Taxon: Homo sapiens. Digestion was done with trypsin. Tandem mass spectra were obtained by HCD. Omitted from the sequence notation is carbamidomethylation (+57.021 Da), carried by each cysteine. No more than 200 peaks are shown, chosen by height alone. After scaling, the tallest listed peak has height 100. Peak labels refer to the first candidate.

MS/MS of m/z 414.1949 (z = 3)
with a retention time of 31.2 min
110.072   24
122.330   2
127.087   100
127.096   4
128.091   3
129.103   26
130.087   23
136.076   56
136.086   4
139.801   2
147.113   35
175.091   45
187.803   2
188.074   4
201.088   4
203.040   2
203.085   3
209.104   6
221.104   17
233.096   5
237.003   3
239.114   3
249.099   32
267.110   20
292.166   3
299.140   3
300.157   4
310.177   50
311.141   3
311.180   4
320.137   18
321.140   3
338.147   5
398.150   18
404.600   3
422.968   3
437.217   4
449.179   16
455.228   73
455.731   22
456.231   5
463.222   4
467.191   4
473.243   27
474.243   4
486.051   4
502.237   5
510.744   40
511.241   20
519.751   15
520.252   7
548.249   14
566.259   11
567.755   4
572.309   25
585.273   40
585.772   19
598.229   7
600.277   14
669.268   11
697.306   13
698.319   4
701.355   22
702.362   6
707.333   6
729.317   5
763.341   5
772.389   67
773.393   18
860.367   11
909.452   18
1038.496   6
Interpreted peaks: 147.113 = y1 +K, 310.177 = y2 +Y, 473.243 = y3 +Y, 572.309 = y4 +V, 701.355 = y5 +E, 772.389 = y6 +A, 909.452 = y7 +H, 455.228 = y7++, 1038.496 = y8 +Q[+0.9840], 519.751 = y8++, 585.273 = y9++ +M, 203.085 = b2 +AM, 669.268 = b6, 129.103 = y1-H2O, 130.087 = y1-NH3, 292.166 = y2-H2O, 510.744 = y8-H2O++, 175.091 = a2, 201.088 = internal AE, 209.104 = internal HA, 239.114 = internal Q[+0.9840]H-CO, 267.110 = internal Q[+0.9840]H, 300.157 = internal AEV, 338.147 = internal Q[+0.9840]HA, 398.150 = internal MQ[+0.9840]H, 437.217 = internal HAEV, 463.222 = internal AEVY, 467.191 = internal Q[+0.9840]HAE, 110.072 = immonium H, 136.076 = immonium Y, 311.180 = y2 iso1, 455.731 = y7++ iso1, 456.231 = y7++ iso2, 474.243 = y3 iso1, 520.252 = y8++ iso1, 585.772 = y9++ iso1, 702.362 = y5 iso1, 773.393 = y6 iso1
Sequence: AMQ[+0.9840]HAEVYYK
How sure: almost certain, 99%
Modified residues: deamidation on Q3
Chemical formula: C56H81N13O17S
Taxon: Homo sapiens
Observed mass: 1239.563 Da